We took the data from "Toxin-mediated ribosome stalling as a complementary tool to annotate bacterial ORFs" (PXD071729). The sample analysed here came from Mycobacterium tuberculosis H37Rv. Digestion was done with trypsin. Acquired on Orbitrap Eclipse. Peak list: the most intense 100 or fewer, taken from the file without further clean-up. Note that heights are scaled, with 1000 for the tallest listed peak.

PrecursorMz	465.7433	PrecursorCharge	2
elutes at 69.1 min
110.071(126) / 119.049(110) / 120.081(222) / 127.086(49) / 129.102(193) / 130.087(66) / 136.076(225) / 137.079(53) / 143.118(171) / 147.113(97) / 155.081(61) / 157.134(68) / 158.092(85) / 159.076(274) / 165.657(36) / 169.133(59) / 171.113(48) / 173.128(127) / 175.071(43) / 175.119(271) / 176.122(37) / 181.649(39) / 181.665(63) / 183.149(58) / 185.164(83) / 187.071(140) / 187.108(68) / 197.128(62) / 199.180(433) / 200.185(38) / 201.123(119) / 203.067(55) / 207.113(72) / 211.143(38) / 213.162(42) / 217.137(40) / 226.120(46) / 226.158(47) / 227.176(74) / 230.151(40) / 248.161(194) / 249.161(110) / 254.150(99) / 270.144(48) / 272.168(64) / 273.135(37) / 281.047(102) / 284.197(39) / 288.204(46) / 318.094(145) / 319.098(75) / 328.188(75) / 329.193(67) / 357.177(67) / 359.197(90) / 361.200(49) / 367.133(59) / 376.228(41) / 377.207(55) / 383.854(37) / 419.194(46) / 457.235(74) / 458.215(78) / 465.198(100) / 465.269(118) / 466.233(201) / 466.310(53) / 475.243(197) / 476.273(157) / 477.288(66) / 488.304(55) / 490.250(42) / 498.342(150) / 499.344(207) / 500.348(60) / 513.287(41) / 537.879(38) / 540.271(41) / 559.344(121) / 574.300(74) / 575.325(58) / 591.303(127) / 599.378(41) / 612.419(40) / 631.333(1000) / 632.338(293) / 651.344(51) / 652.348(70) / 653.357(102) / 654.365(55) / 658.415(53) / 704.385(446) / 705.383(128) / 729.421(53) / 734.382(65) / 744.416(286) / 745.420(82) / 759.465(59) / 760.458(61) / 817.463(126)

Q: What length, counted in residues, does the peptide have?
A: The peptide is 8 residues long.

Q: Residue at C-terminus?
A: The residue is arginine (R).

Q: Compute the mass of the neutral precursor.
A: Subtract 1.00728 from the m/z and multiply the result by 2: 929.472 Da.

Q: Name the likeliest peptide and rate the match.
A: DALGVNWR
Assignment confidence: 99%

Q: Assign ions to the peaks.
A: 158.09 -> y1-NH3+, 159.08 -> a2+, 175.12 -> y1+, 176.12 -> y1+ isotope, 187.07 -> b2+, 357.18 -> b4+, 361.20 -> y2+, 457.24 -> precursor-NH3++, 458.22 -> y3-NH3+, 475.24 -> y3+, 631.33 -> y5+, 632.34 -> y5+ isotope, 744.42 -> y6+, 745.42 -> y6+ isotope
Probable co-eluting peptide: LILDVETK [z=2] - 147.11 -> y1+, 227.18 -> b2+, 248.16 -> y2+, 476.27 -> y4+, 591.30 -> y5+, 704.39 -> y6+, 817.46 -> y7+